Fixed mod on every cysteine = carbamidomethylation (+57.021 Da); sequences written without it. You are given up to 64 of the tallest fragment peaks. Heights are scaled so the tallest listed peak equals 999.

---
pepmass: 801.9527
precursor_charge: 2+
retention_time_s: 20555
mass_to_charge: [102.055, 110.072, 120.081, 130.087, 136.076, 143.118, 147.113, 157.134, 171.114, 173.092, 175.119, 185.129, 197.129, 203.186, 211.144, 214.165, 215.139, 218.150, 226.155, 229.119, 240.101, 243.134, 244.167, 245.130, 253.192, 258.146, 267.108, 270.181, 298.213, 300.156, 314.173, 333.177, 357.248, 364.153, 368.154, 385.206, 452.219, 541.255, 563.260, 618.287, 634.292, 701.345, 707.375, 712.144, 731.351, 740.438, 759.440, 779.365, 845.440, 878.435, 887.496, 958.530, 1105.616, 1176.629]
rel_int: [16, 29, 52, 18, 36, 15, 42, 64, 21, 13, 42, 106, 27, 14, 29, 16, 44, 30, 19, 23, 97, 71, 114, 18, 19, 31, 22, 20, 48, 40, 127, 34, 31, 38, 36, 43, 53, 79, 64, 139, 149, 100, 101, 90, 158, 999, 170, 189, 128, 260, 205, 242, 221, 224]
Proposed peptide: LAIEAFAQAMLSIPK
Probability correct: 99%
Error: +3.6 ppm
Bond coverage: 10 of 14
Protein: Putative TCP-1 chaperonin (BN1205_009820, B9PVE9)
Position in protein: 439-453
Precursor neutral mass: 1601.891 Da
Order not shown by the fragments: L1-A2, A9-S12
Peak labels:
m/z 958.530: y9
m/z 1176.629: y11
m/z 1105.616: y10
m/z 887.496: y8
m/z 759.440: y7
m/z 314.173: internal-AIE
m/z 244.167: y2
m/z 185.129: b2
m/z 157.134: a2
m/z 120.081: Imm-F
m/z 298.213: b3
m/z 385.206: internal-AIEA
m/z 147.113: y1
m/z 357.248: y3
m/z 226.155: y2-18
m/z 130.087: y1-17
m/z 102.055: Imm-E

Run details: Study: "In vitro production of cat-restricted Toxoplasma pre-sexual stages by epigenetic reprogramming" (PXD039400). The study's record names Homo sapiens and Toxoplasma gondii RH. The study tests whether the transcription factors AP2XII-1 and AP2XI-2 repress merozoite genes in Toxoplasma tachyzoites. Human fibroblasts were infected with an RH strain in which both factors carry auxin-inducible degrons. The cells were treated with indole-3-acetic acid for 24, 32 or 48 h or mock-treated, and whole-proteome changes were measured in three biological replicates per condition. Conditions of this sample: strain: RH AP2XII-1 mAID / AP2XI-2 mAID; material: infected human foreskin fibroblast cells; genotype: AP2XII-1 and AP2XI-2 conditional double knockdown (auxin-inducible degron); treatment: indole-3-acetic acid (AP2 depletion); time: 48 h; medium: DMEM with 10% fetal bovine serum. The proteins underwent trypsin digestion. The measurements were made on Q Exactive HF.